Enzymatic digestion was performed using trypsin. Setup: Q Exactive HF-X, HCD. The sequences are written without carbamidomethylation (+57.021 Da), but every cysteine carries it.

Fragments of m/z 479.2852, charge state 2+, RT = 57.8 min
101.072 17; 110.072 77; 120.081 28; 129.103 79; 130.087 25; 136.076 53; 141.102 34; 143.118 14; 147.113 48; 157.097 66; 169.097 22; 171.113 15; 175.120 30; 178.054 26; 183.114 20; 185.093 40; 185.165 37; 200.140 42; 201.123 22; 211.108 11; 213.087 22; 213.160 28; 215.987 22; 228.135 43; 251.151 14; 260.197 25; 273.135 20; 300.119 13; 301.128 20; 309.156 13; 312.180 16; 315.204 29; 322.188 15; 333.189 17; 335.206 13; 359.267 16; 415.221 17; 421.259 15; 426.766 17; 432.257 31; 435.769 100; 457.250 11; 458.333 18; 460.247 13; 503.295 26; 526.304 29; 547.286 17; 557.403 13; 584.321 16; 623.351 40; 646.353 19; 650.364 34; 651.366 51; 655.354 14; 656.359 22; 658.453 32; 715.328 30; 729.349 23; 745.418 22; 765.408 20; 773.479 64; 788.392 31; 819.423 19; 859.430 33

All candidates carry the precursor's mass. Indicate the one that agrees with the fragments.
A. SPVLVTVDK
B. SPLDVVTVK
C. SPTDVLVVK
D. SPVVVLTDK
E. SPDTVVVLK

E - SPDTVVVLK.

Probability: 99%
Peak annotations: y1-H2O = 129.103; y1-NH3 = 130.087; y1 = 147.113; a2 = 157.097; b2 = 185.093; y2 = 260.197; b3 = 300.119; y3 = 359.267; int DTVV = 415.221; y8-H2O 2+ = 426.766; y8 2+ = 435.769; y4 = 458.333; y5 = 557.403; y6 = 658.453; y7 = 773.479